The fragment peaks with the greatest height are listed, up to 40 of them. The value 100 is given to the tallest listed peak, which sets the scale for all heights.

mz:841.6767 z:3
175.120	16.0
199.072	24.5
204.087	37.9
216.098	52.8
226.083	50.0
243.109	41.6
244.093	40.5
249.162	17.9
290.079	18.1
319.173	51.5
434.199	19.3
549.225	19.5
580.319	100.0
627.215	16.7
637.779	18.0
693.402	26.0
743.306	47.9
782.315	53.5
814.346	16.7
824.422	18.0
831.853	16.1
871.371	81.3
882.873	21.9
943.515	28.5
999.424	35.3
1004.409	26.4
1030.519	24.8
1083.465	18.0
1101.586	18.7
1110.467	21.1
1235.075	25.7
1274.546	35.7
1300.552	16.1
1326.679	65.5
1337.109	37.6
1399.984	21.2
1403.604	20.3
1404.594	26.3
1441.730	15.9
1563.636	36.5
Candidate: NENGTDETVC(cam)EFQQGAGHDDGSR [almost certain]
Elemental formula: C98H147N33O44S | Precursor mass error: +3.3 ppm | Cleavages seen: 14 of 22 | Order not shown by the fragments: N1-E2, N3-T5, D6-T8, F12-Q13, G17-H18, G21-S22
Peak assignments:
175.120	16.0 y1
199.072	24.5 ?
204.087	37.9 ?
216.098	52.8 a2
226.083	50.0 b2-H2O
243.109	41.6 ?
244.093	40.5 b2
249.162	17.9 ?
290.079	18.1 int C(cam)E
319.173	51.5 y3
434.199	19.3 y4
549.225	19.5 y5
580.319	100.0 ?
627.215	16.7 ?
637.779	18.0 y12(2+)
693.402	26.0 ?
743.306	47.9 y7
782.315	53.5 y14(2+)
814.346	16.7 y8
824.422	18.0 ?
831.853	16.1 y15(2+)
871.371	81.3 y9
882.873	21.9 ?
943.515	28.5 ?
999.424	35.3 y10
1004.409	26.4 y18(2+)
1030.519	24.8 ?
1083.465	18.0 ?
1101.586	18.7 ?
1110.467	21.1 y11-NH3
1235.075	25.7 ?
1274.546	35.7 y12
1300.552	16.1 ?
1326.679	65.5 ?
1337.109	37.6 ?
1399.984	21.2 ?
1403.604	20.3 y13
1404.594	26.3 ?
1441.730	15.9 ?
1563.636	36.5 y14

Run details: Peptides were produced with trypsin as the protease. These are HCD spectra.